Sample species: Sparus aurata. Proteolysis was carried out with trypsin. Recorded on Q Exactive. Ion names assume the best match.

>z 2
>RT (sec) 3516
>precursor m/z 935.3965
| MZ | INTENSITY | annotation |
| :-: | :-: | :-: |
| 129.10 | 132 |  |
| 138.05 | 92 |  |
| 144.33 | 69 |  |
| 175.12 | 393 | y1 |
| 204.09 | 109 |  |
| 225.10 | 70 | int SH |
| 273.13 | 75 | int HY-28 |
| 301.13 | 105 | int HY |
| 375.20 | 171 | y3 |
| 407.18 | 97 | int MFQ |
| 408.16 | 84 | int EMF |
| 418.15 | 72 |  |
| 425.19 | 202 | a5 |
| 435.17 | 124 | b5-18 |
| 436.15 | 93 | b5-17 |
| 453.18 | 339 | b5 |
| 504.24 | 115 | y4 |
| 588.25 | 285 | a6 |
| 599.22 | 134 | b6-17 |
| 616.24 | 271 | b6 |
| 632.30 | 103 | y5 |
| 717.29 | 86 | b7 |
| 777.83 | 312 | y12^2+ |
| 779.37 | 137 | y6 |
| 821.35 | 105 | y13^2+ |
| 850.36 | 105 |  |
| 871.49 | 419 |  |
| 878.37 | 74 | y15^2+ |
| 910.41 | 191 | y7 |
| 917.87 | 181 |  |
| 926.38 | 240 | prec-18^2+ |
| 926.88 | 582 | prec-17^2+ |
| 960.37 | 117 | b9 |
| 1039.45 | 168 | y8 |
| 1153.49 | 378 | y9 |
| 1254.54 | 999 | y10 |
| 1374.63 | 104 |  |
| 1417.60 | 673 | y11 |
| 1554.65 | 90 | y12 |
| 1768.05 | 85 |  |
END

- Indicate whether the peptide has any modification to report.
  None.

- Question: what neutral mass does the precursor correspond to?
  1868.778 Da, from (m/z − 1.00728) × 2.

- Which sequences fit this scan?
  NGGSHYTNEMFQEAER - secure

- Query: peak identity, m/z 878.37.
  m/z 878.37 corresponds to y15^2+, i.e. the last 15 residues (GGSHYTNEMFQEAER), charge 2+.

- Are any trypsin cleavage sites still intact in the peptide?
  There are none.

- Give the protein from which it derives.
  GTPase IMAP family member 4-like (LOC115589544, A0A671XGE2), residues 205 to 220 (not unique: other genes encoding it, 5).

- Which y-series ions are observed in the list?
  y1, y3, y4, y5, y6, y7, y8, y9, y10, y11, y12, y13 and y15.